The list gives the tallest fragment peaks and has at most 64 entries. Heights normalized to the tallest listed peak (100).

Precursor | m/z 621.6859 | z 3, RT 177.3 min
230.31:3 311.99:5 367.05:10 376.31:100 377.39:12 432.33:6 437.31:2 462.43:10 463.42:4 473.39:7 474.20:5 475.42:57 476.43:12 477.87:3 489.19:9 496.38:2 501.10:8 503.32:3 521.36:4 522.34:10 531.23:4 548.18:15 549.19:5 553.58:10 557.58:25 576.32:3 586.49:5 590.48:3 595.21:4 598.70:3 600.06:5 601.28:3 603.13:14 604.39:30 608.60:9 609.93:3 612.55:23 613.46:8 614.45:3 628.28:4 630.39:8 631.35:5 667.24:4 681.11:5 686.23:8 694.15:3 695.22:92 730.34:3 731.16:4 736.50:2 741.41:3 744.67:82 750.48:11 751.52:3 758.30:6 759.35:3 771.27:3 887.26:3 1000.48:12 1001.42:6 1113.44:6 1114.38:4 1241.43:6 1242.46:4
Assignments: y1 +K[TMT6plex] = 376.31, y2 +V = 475.42, y4 +QF = 750.48, y5++ +L = 432.33, y6++ +L = 489.19, y7++ +E = 553.58, b5 = 531.23, b6 +V = 630.39, b7 +Q = 758.30, b9 +EL = 1000.48, b9++ = 501.10, b10++ +L = 557.58, b12++ +QF = 695.22, b13++ +V = 744.67, y3-H2O = 604.39, y8-H2O++ = 608.60, b7-NH3 = 741.41, b11-H2O++ = 612.55, a5 = 503.32, y1 13C = 377.39, y2 13C = 476.43, y4 13C = 751.52, b7 13C = 759.35, b9 13C = 1001.42
Peptide matches:
1) TDLSNVQELLQFVK[TMT6plex]	99%
Theoretical neutral mass: 1862.0352 Da | Precursor mass error: +0.3 ppm | Share of listed intensity explained: 73% | Bond coverage: 8 of 13 | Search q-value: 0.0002 | Protein: Protein O-glucosyltransferase 1 (Poglut1, Q8BYB9) | Location: 316-329 | Precursor neutral mass: 1862.036 Da | Order not shown by the fragments: T1-N5, Q11-F12

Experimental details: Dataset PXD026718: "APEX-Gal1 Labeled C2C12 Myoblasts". This one is from Mus musculus. The sample: strain: C2C12; material: myoblast cells; treatment: APEX-galectin-1 proximity labeling; extract: streptavidin enrichment of biotinylated proteins. Protein digestion was performed with trypsin. Precursors were fragmented using CID; instrument: Orbitrap Fusion. Fragment tolerance: 0.5 m/z.